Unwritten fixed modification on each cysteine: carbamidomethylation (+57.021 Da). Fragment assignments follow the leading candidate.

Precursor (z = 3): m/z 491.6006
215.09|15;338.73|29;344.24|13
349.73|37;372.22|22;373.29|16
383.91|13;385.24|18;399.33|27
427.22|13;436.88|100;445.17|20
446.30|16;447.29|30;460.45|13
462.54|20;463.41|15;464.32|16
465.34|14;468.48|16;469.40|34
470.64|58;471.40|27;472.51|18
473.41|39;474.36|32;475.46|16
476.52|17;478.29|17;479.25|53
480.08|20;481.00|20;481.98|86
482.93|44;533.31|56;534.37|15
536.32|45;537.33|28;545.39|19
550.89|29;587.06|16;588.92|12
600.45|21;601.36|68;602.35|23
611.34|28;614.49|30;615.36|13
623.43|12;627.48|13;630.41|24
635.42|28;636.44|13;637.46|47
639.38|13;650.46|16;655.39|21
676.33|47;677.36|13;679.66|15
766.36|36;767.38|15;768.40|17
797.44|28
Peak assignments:
533.31,y4
676.33,y5
436.88,y7²⁺
601.36,b5
349.73,b6²⁺
797.44,b7
399.33,b7²⁺
470.64,b8²⁺
550.89,b9²⁺
600.45,b10²⁺
534.37,y4+i
602.35,b5+i
677.36,y5+i
Interpretation: KLEMVPVE[Methyl]CVVR
Confidence in the match: 0.90
Calculated mass: 1471.7891 Da; Share of listed intensity explained: 31%; Cleavages seen: 6 of 11

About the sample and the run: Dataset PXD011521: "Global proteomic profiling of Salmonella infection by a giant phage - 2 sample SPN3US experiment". Proteins were digested with trypsin. The data come from LTQ Orbitrap Velos. Expect fragment mass errors of up to 0.5 m/z.